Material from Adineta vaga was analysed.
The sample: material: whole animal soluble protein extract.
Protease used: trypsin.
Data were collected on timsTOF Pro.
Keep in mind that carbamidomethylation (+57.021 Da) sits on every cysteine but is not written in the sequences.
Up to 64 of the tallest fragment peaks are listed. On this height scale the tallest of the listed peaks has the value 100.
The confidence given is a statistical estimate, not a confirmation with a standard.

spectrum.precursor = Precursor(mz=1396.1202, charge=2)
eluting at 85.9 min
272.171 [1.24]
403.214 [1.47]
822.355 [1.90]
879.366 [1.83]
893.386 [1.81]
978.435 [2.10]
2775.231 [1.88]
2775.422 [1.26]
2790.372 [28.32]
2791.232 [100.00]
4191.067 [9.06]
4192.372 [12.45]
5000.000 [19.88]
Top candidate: TPETTYEALECLGGAGYVEESMMPR - 90%
PTMs: only the fixed ones | Molecular formula: C118H183N29O43S3 | Mass error: +2.6 ppm | Explained intensity: 60% | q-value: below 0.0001 | Stretches of unproven order: T1-E7, L9-Y17, E19-M22, P24-R25
Peak identities:
mz,ion
272.171,y2
403.214,y3
879.366,y7
978.435,y8
822.355,b7
893.386,b8
2791.232,precursor